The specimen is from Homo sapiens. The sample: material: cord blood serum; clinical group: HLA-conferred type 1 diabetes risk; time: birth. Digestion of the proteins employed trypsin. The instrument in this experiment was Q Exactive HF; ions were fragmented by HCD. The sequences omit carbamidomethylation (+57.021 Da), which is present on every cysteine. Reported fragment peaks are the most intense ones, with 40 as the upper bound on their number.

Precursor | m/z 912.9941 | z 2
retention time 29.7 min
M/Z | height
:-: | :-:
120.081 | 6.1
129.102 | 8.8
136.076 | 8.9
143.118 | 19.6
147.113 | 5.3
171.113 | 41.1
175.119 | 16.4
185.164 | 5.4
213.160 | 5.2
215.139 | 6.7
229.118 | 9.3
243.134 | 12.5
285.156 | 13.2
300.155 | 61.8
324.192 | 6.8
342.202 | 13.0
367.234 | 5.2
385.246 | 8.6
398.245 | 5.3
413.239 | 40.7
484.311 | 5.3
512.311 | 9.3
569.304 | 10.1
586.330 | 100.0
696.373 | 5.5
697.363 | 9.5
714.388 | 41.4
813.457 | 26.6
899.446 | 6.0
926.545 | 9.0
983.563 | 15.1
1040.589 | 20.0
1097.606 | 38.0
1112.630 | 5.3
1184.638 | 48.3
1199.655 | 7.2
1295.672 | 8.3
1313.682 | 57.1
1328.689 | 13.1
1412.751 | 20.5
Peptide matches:
#1 VQLVESGEGLVQPGGSLR [85%]
Modified residues: none
Elemental formula: C78H133N23O27
Intensity explained: 43%
Bond coverage: 6 of 17
Species: Homo sapiens
Peptide ends: one end was not made by the enzyme
Order not fixed by the main ion series: V1-E8, P13-L17
Ions assigned: y1 at 175.119, internal EGL at 300.155, b3-17 at 324.192, internal LVE at 342.202, y6-17 at 569.304, y6 at 586.330, y7-18 at 696.373, y7-17 at 697.363, y7 at 714.388, y8 at 813.457, b9 at 899.446, y9 at 926.545, y10 at 983.563